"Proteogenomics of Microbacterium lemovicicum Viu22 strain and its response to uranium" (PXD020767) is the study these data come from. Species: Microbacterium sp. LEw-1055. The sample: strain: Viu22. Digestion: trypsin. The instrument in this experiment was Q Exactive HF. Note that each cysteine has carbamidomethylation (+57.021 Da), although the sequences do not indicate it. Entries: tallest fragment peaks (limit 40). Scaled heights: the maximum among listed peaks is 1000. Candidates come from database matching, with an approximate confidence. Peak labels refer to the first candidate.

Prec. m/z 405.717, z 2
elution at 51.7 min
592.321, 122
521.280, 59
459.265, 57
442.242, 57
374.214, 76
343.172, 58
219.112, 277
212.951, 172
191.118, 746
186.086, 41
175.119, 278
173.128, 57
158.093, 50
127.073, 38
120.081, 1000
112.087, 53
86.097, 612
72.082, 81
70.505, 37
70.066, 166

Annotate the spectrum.
112.087  R-NH3 immonium
120.081  F immonium
158.093  y(1)-NH3
175.119  y(1)
191.118  a(2)
219.112  b(2)
374.214  y(4)
521.280  y(5)
592.321  y(6)

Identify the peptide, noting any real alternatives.
AFAFAGAR
Reliability: very strong, 99%
Other candidates: nothing close